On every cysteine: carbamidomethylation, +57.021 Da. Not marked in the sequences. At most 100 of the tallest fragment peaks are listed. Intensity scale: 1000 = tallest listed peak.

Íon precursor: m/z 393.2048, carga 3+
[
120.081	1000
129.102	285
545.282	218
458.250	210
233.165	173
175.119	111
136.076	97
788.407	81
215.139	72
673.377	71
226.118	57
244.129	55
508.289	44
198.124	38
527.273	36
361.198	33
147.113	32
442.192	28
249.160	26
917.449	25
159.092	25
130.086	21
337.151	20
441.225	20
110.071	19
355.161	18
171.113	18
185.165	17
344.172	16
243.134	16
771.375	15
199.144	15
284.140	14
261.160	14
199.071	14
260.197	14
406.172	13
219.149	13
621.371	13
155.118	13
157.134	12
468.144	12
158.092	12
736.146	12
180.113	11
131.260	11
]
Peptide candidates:
  FLEN(deam)KSPWR - 99%
Modifications: deamidation on N4 | Chemical formula: C55H80N14O15 | Calculated mass: 1176.5928 Da | Intensity explained: 72% | Bonds covered: 7 of 8 | From protein: NADH dehydrogenase [ubiquinone] 1 beta subcomplex subunit 6 (NDUFB6, O95139) | Protein positions: 50-58 | Observed mass: 1176.593 Da
Assignments: 120.081: immonium F, 158.092: y1-17, 159.092: immonium W, 175.119: y1, 215.139: internal LE-28, 233.165: a2, 243.134: internal LE, 244.129: internal N(deam)K, 261.160: b2, 284.140: internal PW, 344.172: y2-17, 361.198: y2, 441.225: y3-17, 458.250: y3, 527.273: y4-18, 545.282: y4, 673.377: y5, 771.375: y6-17, 788.407: y6, 917.449: y7

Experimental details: The sample analysed here came from Homo sapiens. The sample: clinical group: histologically normal; time: adult; material: heart; extract: basic reversed-phase peptide fractionation; method: basic reversed-phase fractionation, LTQ Orbitrap Elite; fraction: 20. Protease for the digest: trypsin. Dissociation method: HCD.